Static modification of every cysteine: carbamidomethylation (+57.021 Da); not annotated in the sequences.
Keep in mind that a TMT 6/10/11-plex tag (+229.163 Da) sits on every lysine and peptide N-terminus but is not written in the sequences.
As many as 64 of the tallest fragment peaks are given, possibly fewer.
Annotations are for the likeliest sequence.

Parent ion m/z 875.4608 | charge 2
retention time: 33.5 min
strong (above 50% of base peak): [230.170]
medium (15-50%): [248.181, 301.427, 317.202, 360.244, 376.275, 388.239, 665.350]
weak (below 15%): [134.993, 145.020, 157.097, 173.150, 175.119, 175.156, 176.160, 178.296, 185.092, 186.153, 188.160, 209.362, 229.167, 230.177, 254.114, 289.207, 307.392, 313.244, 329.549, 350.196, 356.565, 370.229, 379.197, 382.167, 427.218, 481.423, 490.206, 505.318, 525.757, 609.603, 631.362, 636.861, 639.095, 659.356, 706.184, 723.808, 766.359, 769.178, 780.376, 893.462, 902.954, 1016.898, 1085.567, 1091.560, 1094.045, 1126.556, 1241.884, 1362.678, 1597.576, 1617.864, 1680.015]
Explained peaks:
internal PS-CO	157.097
internal PS	185.092
intact tag	230.170
a1	289.207
b1	317.202
a2	360.244
b2-H2O	370.229
y1	376.275
b2	388.239
internal PTLD	427.218
y2	505.318
a5	631.362
b5	659.356
y3	665.350
y4	780.376
y5	893.462
b9	1085.567
y7	1091.560
y10	1362.678
Candidate: SAPSSPTLDCEK - firm
Elemental formula: C68[13C]8H126N16[15N]2O26S | Monoisotopic mass: 1748.9020 Da | Cleavages seen: 8 of 11 | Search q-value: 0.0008 | Protein: Nuclear distribution protein nudE-like 1 (Ndel1, Q9ERR1) | Measured neutral mass: 1748.907 Da

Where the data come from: The sample analysed here came from Mus musculus. Enzymatic digestion was performed using trypsin. Fragment spectra were generated by HCD and measured on Q Exactive HF.